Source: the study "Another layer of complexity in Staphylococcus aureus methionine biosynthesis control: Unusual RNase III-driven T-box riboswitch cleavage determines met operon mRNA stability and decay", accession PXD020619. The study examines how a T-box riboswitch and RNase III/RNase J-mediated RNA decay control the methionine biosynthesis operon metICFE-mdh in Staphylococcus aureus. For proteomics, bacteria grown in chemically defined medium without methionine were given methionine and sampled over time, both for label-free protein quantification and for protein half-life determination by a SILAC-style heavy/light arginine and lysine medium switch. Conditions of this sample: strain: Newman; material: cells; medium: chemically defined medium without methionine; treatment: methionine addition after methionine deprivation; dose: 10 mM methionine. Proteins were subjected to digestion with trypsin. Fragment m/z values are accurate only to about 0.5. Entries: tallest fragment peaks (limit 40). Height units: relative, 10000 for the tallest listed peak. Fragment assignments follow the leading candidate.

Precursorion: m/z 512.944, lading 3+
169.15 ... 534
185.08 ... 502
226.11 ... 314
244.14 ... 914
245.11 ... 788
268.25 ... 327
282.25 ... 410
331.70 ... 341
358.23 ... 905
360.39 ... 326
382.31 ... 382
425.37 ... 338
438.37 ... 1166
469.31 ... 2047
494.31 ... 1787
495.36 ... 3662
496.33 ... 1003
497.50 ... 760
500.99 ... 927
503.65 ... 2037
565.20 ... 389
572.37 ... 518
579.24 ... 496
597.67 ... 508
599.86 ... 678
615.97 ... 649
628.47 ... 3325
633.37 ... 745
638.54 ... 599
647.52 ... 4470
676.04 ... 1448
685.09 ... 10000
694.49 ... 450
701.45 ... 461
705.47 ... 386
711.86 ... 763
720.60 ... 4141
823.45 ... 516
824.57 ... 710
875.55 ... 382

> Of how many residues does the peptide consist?
The peptide is 15 residues long.

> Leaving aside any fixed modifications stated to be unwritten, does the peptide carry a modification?
No modification to report.

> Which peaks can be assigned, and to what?
y2 (244.14), y8 (875.55), y8++ (438.37), y11++ (599.86), y12++ (628.47), y13++ (685.09), y14++ (720.60), b2 (169.15), b3 (282.25), b7++ (331.70), b8++ (360.39), b13++ (647.52), y2-H2O (226.11), y13-H2O++ (676.04), b8-H2O (701.45)

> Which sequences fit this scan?
- PALGSVHGPYKGEPK: 99%

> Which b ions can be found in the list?
b2, b3, b7, b8 and b13.

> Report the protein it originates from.
Fructose-bisphosphate aldolase (fba, P67477), residues 175 to 189.

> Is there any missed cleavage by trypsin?
1 found, after K11.

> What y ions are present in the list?
y2, y8, y11, y12, y13 and y14.